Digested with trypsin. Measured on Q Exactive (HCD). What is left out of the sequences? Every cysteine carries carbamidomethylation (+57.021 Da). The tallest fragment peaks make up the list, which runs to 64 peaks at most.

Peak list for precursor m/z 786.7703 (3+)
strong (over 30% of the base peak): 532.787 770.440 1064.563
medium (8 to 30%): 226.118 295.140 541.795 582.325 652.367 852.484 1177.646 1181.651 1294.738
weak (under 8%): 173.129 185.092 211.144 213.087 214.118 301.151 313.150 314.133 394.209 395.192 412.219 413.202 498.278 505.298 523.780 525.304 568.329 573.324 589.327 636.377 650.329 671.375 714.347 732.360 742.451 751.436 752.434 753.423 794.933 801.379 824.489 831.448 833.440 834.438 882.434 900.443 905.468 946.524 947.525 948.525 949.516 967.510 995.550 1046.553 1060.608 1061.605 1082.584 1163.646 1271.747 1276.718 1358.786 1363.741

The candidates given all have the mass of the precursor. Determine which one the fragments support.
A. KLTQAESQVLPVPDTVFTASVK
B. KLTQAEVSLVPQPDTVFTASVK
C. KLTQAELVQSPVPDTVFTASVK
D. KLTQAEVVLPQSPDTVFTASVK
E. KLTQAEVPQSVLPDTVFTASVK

E.

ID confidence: 0.99
What each peak is: 505.298 is y5; 652.367 is y6; 751.436 is y7; 852.484 is y8; 967.510 is y9; 1064.563 is y10; 532.787 is y10++; 1177.646 is y11; 589.327 is y11++; 1276.718 is y12; 1363.741 is y13; 794.933 is y15++; 671.375 is b6; 770.440 is b7; 995.550 is b9; 498.278 is b9++; 1082.584 is b10; 541.795 is b10++; 1181.651 is b11; 1294.738 is b12; 1046.553 is y10-H2O; 523.780 is y10-H2O++; 525.304 is b5-NH3; 752.434 is b7-H2O; 1163.646 is b11-H2O; 582.325 is b11-H2O++; 742.451 is a7; 185.092 is PD-CO internal; 211.144 is LP internal; 213.087 is PD internal; 226.118 is PQ internal; 295.140 is PQS-H2O internal; 313.150 is PQS internal; 314.133 is PDT internal; 412.219 is VPQS internal; 413.202 is PDTV internal
Probably co-isolated: VNSPLIISGSLGLDGK (2+), giving 214.118 is b2; 301.151 is b3; 824.489 is b8; 833.440 is y9; 946.524 is y10